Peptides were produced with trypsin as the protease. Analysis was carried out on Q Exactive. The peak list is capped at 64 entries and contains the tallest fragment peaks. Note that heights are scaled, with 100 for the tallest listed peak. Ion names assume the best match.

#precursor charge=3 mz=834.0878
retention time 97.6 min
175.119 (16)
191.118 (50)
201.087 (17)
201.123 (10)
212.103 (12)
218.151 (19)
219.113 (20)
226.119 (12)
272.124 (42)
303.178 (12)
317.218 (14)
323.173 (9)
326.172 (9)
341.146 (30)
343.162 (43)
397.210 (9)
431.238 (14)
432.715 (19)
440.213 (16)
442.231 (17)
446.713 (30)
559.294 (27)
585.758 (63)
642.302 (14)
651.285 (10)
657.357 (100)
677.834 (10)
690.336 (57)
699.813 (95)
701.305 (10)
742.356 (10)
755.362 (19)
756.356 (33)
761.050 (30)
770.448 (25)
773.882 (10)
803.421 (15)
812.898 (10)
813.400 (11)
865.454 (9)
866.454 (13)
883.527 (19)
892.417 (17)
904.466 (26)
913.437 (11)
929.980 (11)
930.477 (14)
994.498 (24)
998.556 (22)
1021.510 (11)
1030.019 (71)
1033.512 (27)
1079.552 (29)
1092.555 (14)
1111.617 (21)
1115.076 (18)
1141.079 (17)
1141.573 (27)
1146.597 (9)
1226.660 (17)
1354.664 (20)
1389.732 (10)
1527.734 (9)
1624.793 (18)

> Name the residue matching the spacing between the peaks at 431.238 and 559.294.
The residue matching the gap of 128.056 is glutamine (Q), residue mass 128.059.

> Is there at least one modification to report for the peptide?
The answer is no.

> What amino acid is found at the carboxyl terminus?
R, that is, arginine.

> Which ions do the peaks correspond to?
175.119 y1, 272.124 b3, 303.178 y2, 343.162 b4, 431.238 y3, 442.231 b5, 559.294 y4, 677.834 b13²⁺, 690.336 y5, 773.882 y12²⁺, 803.421 y6, 904.466 y7, 929.980 y15²⁺, 930.477 y15²⁺+i, 994.498 y16²⁺, 1021.510 y17-NH3²⁺, 1030.019 y17²⁺, 1033.512 y8, 1079.552 y18²⁺, 1115.076 y19²⁺, 1146.597 y9, 1354.664 b13

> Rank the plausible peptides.
AAEAVAEQALREDIETLMQQQR
Match probability: 0.99
Not ruled out: n/a
Further peaks fit a co-eluting peptide: AFPPQMMLGHYDLDLLPNEVAK (3+, m/z 833.75): 218.151 y2, 219.113 b2, 317.218 y3, 657.357 y6, 770.448 y7, 883.527 y8, 998.556 y9, 1226.660 y11, 1389.732 y12